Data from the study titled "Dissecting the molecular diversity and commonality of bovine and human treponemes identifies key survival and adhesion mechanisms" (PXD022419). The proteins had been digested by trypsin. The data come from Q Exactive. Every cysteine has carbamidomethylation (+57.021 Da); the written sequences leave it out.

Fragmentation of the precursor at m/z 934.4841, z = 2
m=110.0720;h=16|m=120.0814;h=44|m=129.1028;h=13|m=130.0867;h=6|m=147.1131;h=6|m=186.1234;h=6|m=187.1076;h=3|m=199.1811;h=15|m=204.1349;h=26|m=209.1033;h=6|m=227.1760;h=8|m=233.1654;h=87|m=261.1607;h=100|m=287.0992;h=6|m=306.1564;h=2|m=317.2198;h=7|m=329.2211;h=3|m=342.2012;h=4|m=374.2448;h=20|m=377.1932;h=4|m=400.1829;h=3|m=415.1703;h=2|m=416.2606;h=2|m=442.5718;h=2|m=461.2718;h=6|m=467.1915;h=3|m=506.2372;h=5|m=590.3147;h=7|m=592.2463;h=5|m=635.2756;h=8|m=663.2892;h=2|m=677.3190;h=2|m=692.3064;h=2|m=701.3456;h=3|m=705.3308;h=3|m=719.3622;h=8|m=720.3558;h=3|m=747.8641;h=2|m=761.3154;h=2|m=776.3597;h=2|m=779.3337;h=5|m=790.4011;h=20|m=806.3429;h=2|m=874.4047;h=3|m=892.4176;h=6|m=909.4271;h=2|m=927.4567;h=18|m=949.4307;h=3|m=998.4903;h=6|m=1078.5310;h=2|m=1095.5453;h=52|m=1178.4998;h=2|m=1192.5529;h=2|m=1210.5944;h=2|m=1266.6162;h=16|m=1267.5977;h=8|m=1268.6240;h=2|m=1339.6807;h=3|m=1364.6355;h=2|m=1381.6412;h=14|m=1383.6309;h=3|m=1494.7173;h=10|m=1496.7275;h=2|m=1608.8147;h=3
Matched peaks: {"261.1607": "b2", "233.1654": "a2", "1095.5453": "y11", "120.0814": "imm(F)", "204.1349": "y2", "790.4011": "y8", "374.2448": "b3", "927.4567": "y9", "110.0720": "imm(H)", "1266.6162": "y13", "199.1811": "internal II-CO", "1381.6412": "y14", "129.1028": "y1-H2O", "1494.7173": "y15", "227.1760": "internal II", "719.3622": "y7", "635.2756": "internal PAHAEE", "317.2198": "y3", "590.3147": "y6", "461.2718": "y5", "147.1131": "y1", "130.0867": "y1-NH3", "998.4903": "y10", "287.0992": "internal DGN", "186.1234": "y2-H2O", "209.1033": "internal AH", "506.2372": "internal PAHAE", "342.2012": "internal IID", "377.1932": "internal PAHA", "701.3456": "y7-H2O", "400.1829": "internal IDGN", "187.1076": "y2-NH3", "467.1915": "internal HAEE", "1078.5310": "y11-NH3", "747.8641": "y15++", "306.1564": "internal PAH", "1192.5529": "y12-NH3"}
Match: FIIIDGNPAHAEEGSLGK
Assignment confidence: 0.99
Runners-up: n/a
Elemental formula: C83H130N22O27
Monoisotopic mass: 1866.9476 Da
Mass error: +3.2 ppm
Bond coverage: 14 of 17
Source protein: BMP family ABC transporter substrate-binding protein (FUT82_12460, A0AAE6M7N3)
Residues: 123-140
Residues whose order the peaks leave open: F1-I2, G6-N7, G14-S15